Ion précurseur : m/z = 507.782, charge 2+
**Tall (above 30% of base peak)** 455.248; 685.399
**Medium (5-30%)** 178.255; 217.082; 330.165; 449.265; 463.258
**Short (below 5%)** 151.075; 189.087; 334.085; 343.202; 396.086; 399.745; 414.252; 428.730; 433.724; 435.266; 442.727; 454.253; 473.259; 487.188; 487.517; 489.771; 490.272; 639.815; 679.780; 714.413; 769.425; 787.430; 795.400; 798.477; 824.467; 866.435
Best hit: SEIPQRLTA
Chance of being right: 95%
Monoisotopic mass: 1013.5506 Da; Intensity explained: 34%; Bond coverage: 4 of 8; Precursor neutral mass: 1013.549 Da; Order not fixed by the main ion series: S1-E2, P4-L7
Fragment annotation:
  189.087 a2
  217.082 b2
  330.165 b3
  343.202 y6^2
  399.745 y7^2
  454.253 b8-18^2
  463.258 b8^2
  685.399 y6
  798.477 y7
  824.467 b7

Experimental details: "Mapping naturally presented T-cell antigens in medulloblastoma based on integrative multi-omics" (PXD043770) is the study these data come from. Taxon: Homo sapiens. Experimental condition: material: brain tumor tissue; clinical group: medulloblastoma; extract: HLA class I immunoprecipitation (W6/32). The workflow contained no protease digestion step. MS/MS on Orbitrap Fusion Lumos, fragmentation by CID.